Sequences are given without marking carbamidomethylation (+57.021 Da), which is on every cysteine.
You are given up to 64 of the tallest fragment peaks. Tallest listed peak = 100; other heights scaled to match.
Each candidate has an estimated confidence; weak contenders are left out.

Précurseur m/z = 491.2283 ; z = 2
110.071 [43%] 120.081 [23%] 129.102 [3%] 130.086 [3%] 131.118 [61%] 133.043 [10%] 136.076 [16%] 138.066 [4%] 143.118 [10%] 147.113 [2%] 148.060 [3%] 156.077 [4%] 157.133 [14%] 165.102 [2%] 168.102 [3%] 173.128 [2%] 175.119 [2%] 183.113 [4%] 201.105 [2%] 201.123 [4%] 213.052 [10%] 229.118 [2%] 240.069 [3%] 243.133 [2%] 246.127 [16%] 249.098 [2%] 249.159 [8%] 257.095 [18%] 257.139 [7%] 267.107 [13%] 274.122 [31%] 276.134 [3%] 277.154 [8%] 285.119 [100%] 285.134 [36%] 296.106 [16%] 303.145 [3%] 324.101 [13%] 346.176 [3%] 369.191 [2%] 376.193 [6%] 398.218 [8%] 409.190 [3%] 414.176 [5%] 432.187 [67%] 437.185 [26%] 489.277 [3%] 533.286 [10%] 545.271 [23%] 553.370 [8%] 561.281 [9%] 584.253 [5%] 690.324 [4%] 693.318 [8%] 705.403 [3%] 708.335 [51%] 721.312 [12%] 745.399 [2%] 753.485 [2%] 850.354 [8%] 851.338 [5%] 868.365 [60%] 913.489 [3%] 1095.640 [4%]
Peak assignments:
148.060 y1+
285.119 y2+
432.187 y3+
545.271 y4+
708.335 y5+
868.365 y6+
274.122 b2+
437.185 b3+
267.107 y2-H2O+
414.176 y3-H2O+
690.324 y5-H2O+
850.354 y6-H2O+
246.127 a2+
409.190 a3+
249.159 int YI-CO
257.139 int FH-CO
277.154 int YI
285.134 int FH
296.106 int CY-CO
324.101 int CY
398.218 int IFH
561.281 int YIFH
584.253 int CYIF
110.071 imm. H
120.081 imm. F
133.043 imm. C(cam)
136.076 imm. Y
Rank 1: ICYIFHE
How sure: 0.99
Modified residues: only the fixed ones | Chemical formula: C46H64N10O12S | Theoretical neutral mass: 980.4426 Da | Error: -0.6 ppm | Explained intensity: 72% | Measured neutral mass: 980.442 Da

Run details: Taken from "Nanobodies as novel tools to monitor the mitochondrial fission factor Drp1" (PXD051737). The analysed material came from Homo sapiens. The sample: strain: U2OS; material: cell lysate pull-down (bound fraction); extract: nanotrap immunoprecipitation. Proteolysis was carried out with trypsin. Acquired on Q Exactive HF. Processing: isotope clusters collapsed and converted to charge 1; other peaks left as measured.